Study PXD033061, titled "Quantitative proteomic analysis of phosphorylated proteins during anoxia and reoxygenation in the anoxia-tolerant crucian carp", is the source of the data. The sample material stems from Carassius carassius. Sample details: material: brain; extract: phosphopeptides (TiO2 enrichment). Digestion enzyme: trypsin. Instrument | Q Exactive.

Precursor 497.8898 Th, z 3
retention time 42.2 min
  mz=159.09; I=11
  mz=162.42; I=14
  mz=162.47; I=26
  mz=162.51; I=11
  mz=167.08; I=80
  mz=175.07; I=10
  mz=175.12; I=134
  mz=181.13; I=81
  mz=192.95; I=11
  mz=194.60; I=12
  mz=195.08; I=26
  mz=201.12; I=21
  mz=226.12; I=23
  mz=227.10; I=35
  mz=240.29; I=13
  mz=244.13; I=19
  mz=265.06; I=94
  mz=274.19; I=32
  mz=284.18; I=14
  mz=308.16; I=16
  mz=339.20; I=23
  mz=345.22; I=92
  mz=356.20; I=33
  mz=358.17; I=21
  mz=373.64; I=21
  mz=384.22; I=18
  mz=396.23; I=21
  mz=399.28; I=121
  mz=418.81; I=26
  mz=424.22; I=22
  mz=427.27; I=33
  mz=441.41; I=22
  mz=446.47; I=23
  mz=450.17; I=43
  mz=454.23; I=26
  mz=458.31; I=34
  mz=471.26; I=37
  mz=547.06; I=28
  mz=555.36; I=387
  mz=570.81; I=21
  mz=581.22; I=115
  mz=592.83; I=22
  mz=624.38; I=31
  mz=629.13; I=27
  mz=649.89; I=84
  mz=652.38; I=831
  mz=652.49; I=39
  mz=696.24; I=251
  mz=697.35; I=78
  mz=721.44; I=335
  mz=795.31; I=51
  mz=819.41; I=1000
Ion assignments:
696.24,y5
175.12,y1
581.22,y4
697.35,b6
795.31,y6
450.17,y3
471.26,b4
227.10,b2-NH3
454.23,b4-NH3
226.12,b2-H2O
358.17,b3
244.13,b2
ID: DKNIPEVDMC(cam)DR
Estimated confidence: 99%
Modifications: carbamidomethylation on C10
Formula: C59H98N18O23S2
Calculated mass: 1490.6494 Da
Precursor error: -1.2 ppm
Cleavages seen: 8 of 11
Precursor neutral mass: 1490.648 Da
Residues whose order the peaks leave open: D1-K2, P5-E6, C10-D11